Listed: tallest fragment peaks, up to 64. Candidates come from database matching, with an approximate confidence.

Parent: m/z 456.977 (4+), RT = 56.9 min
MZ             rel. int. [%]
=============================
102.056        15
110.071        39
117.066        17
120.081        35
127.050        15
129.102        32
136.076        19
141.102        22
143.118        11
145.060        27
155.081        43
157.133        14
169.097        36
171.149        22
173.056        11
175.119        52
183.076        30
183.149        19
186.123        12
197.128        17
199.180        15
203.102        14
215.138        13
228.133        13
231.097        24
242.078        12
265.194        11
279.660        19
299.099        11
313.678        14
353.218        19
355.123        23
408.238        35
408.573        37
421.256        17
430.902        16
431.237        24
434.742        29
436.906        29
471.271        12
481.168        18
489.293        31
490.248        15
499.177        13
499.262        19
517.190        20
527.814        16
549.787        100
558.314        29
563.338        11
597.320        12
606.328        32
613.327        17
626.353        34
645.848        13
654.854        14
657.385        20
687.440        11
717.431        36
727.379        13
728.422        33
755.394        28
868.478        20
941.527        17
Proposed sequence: EAGDSGPLTELEHWKR
How sure: confident, 99%
Modifications: none | Intensity explained: 39% | Backbone bonds with an ion: 9 of 15 | Protein: Dynein axonemal heavy chain 8 (DNAH8, Q96JB1) | Observed mass: 1823.879 Da
Identified fragments: y1 (175.119) | y3 (489.293) | y4 (626.353) | y4^2 (313.678) | y5 (755.394) | y6 (868.478) | y6^2 (434.742) | y7^2 (499.262) | y8^2 (549.787) | y9^2 (606.328) | y10^2 (654.854) | y10^3 (436.906) | b6 (517.190) | y9-H2O^2 (597.320) | y10-H2O^2 (645.848) | b2-H2O (183.076) | b4-H2O (355.123) | b6-H2O (499.177) | a1 (102.056) | immonium H (110.071)

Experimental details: Derived from Homo sapiens. Sample conditions: material: ejaculated spermatozoa. enzyme=trypsin. These are HCD spectra.